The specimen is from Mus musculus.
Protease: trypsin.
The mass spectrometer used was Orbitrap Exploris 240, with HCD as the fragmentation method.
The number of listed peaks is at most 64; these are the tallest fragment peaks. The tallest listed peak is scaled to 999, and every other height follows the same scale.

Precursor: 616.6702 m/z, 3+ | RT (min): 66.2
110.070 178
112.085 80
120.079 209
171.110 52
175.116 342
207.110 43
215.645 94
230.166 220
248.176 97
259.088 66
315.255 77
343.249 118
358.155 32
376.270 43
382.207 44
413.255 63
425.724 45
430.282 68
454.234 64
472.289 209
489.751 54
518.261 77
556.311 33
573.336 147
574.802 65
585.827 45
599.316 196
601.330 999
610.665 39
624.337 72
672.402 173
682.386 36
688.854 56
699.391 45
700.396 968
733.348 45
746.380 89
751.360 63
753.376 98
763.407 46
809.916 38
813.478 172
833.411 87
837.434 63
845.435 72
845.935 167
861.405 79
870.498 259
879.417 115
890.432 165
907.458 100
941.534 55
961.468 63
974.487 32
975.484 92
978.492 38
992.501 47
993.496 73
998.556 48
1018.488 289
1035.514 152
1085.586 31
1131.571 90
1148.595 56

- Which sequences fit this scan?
  [+229.1629]-IEEVIGAGSFGEVRR
Confidence: 99%
Runners-up: nothing close

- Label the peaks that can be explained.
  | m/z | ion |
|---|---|
| 175.116 | y1 |
| 430.282 | y3 |
| 215.645 | y3^2 |
| 763.407 | y6 |
| 382.207 | y6^2 |
| 425.724 | y7^2 |
| 907.458 | y8 |
| 454.234 | y8^2 |
| 978.492 | y9 |
| 489.751 | y9^2 |
| 1035.514 | y10 |
| 518.261 | y10^2 |
| 1148.595 | y11 |
| 574.802 | y11^2 |
| 624.337 | y12^2 |
| 688.854 | y13^2 |
| 753.376 | y14^2 |
| 343.249 | b1 |
| 472.289 | b2 |
| 601.330 | b3 |
| 700.396 | b4 |
| 813.478 | b5 |
| 870.498 | b6 |
| 941.534 | b7 |
| 998.556 | b8 |
| 1085.586 | b9 |
| 413.255 | y3-NH3 |
| 599.316 | y5-NH3 |
| 746.380 | y6-NH3 |
| 833.411 | y7-NH3 |
| 890.432 | y8-NH3 |
| 961.468 | y9-NH3 |
| 1018.488 | y10-NH3 |
| 1131.571 | y11-NH3 |
| 682.386 | b4-H2O |
| 315.255 | a1 |
| 573.336 | a3 |
| 672.402 | a4 |
| 610.665 | precursor-H2O^3 |
| 171.110 | int IG |
| 259.088 | int EE |
| 358.155 | int EEV |
| 112.085 | imm. R-NH3 |
| 120.079 | imm. F |
| 230.166 | cleaved tag |

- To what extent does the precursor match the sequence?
  The theoretical m/z is 616.6774, which gives an error of -11.7 ppm.

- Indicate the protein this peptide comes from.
  Ephrin type-B receptor 6 (Ephb6, O08644), residues 665 to 679; it is shared, with other genes numbering 1.